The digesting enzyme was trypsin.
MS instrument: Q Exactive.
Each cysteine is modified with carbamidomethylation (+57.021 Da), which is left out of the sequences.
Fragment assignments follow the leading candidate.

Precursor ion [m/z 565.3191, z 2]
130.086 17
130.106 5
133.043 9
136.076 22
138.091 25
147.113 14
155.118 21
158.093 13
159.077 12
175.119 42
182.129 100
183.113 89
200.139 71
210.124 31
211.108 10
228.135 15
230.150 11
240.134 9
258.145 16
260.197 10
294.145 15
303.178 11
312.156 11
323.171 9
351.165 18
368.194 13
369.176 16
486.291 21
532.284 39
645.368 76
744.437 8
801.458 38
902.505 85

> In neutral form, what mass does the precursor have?
Taking the proton mass 1.00728 off the m/z and then multiplying by 2 gives 1128.624 Da.

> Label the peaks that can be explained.
m/z 175.119: y_1
m/z 303.178: y_3
m/z 532.284: y_5
m/z 645.368: y_6
m/z 744.437: y_7
m/z 801.458: y_8
m/z 902.505: y_9
m/z 228.135: b_2
m/z 158.093: y_1-NH3
m/z 210.124: b_2-H2O
m/z 211.108: b_2-NH3
m/z 312.156: b_3-NH3
m/z 368.194: b_4-H2O
m/z 369.176: b_4-NH3
m/z 200.139: a_2
m/z 159.077: int. TG
m/z 240.134: int. VTG-H2O
m/z 258.145: int. VTG

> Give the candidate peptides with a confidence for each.
QVTGVITQGAR
Confidence: 0.99

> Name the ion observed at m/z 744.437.
m/z 744.437 represents y_7, namely the last 7 residues (VITQGAR), charge 1+.

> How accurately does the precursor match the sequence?
Computed m/z 565.3198, giving -1.3 ppm error.